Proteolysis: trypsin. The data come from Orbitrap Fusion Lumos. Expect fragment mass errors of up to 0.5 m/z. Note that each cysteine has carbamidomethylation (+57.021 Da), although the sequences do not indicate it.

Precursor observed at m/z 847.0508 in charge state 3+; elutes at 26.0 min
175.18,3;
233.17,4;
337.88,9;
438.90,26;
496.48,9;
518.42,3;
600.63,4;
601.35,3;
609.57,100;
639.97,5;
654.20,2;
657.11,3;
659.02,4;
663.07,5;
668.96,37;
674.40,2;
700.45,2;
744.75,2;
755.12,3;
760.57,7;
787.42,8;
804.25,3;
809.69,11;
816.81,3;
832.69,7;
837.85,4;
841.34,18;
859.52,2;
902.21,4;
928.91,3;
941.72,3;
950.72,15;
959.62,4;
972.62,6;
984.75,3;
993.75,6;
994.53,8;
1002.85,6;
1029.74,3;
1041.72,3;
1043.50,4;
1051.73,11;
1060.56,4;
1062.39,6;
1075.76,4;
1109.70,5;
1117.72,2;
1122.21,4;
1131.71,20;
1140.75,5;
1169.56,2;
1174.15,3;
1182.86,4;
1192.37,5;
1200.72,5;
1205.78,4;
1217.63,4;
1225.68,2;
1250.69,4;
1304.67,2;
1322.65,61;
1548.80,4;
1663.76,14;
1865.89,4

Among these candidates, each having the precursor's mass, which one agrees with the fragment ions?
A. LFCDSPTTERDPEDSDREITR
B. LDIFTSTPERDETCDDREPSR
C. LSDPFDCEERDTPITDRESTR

LFCDSPTTERDPEDSDREITR, choice A. Count of matched b and y ions: 20 for A, 3 for B and 3 for C.

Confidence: 99%
Peak annotations: y(1) 175.18; a(2) 233.17; y(5)++ 337.88; y(7)++ 438.90; y(8)++ 496.48; y(10)++ 609.57; y(17)+++ 668.96; y(5) 674.40; y(19)+++ 760.57; y(13)++ or y(20)+++ 809.69; b(14)++ 832.69; parent-H2O+++ 841.34; y(7)-NH3 859.52; b(9) or y(18)-NH3++ 1051.73; b(20)-H2O++ 1174.15; y(10) 1217.63; b(11)-H2O 1304.67; b(11) 1322.65; b(13) 1548.80; b(14) 1663.76; b(16) 1865.89